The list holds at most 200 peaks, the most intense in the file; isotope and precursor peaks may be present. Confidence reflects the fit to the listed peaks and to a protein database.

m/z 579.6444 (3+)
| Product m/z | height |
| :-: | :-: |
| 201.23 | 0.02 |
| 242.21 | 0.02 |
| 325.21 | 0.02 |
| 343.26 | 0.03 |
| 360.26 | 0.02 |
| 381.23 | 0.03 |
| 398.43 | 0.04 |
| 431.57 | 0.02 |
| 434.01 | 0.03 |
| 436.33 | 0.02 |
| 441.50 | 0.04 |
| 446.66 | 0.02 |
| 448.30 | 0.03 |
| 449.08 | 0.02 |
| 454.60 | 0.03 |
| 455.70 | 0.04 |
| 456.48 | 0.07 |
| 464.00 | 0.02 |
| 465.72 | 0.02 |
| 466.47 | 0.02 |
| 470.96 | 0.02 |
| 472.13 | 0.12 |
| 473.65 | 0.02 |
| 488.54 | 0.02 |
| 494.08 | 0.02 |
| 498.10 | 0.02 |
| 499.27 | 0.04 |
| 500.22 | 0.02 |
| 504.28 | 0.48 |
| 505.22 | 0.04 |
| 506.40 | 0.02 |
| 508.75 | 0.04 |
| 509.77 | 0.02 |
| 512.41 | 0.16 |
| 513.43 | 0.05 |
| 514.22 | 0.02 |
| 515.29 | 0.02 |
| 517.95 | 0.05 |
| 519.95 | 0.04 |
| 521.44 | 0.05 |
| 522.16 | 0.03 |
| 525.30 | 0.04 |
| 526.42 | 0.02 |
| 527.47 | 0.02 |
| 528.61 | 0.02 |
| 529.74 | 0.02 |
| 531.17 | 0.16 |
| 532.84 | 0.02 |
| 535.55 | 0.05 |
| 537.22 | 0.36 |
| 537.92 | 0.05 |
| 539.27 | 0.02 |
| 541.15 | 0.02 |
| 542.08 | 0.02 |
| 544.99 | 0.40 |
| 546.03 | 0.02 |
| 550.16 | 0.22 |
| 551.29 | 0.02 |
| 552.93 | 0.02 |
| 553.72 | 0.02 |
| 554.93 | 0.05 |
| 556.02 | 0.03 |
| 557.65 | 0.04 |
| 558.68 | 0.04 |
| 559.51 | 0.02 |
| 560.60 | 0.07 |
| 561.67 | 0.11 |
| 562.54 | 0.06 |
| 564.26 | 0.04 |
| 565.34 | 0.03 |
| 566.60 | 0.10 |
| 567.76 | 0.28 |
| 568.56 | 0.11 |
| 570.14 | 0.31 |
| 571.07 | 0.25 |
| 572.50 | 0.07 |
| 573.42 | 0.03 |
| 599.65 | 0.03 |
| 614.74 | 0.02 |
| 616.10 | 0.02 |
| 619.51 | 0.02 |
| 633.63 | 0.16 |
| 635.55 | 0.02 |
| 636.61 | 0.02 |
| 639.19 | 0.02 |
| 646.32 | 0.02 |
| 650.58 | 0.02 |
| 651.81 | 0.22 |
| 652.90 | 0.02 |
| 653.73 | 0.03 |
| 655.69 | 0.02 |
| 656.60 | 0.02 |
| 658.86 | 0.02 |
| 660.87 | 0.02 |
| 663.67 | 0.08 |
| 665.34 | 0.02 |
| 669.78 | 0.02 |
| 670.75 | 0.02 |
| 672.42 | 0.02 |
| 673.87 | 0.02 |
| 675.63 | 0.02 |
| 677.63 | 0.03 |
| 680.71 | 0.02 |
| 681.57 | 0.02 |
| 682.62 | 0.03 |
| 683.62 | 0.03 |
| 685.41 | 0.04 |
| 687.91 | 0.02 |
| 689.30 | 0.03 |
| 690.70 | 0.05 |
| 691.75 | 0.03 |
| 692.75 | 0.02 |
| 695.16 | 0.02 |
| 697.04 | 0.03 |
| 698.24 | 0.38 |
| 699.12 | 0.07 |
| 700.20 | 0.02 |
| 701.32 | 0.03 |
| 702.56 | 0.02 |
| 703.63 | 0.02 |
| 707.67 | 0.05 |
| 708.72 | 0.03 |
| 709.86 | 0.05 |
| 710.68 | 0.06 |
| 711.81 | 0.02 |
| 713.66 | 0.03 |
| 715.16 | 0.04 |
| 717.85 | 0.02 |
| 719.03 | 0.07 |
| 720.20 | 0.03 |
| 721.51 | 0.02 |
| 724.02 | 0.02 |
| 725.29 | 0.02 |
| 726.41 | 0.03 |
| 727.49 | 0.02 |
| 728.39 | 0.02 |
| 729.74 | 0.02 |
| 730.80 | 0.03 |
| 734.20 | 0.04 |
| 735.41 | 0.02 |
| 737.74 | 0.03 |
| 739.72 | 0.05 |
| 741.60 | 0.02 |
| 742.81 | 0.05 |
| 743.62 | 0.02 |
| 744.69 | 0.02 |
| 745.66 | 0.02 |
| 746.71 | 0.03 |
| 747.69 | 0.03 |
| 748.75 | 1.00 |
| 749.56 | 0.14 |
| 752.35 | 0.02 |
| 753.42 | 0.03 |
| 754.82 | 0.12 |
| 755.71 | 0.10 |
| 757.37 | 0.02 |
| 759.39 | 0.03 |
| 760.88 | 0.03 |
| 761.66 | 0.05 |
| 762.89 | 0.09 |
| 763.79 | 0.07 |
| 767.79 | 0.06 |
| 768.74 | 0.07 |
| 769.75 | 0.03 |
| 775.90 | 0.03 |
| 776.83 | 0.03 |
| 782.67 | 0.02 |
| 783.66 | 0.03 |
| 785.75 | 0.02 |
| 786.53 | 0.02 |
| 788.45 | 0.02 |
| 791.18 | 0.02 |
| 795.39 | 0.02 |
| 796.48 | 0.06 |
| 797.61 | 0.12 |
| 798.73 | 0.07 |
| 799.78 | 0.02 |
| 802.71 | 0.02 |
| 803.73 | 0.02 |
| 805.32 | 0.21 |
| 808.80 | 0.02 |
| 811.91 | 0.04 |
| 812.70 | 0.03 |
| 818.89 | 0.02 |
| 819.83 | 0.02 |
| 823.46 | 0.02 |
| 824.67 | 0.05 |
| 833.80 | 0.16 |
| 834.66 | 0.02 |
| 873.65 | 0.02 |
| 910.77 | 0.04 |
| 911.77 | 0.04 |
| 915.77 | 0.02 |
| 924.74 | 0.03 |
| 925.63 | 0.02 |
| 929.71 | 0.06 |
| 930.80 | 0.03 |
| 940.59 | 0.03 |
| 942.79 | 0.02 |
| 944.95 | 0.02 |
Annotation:
* 633.63 = y10^2
* 698.24 = y11^2
* 748.75 = y12^2
* 805.32 = y13^2
* 537.22 = y13^3
* 833.80 = y14^2
* 343.26 = b4
* 472.13 = b5 or b9^2
Match: AGLTEDELLLQIHER, 95%
Modifications: none | Molecular formula: C75H125N21O26 | Precursor error: +0.5 ppm | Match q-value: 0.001

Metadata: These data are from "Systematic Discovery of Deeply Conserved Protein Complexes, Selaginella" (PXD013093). Species sampled: Selaginella moellendorffii. Sample details: run type: fraction series; material: green tissue; extract: native protein extract, size exclusion chromatography; fraction: SEC fraction 26. Proteins were cut into peptides with trypsin. Recorded on Orbitrap Fusion Lumos. Fragment tolerance: 0.5 m/z.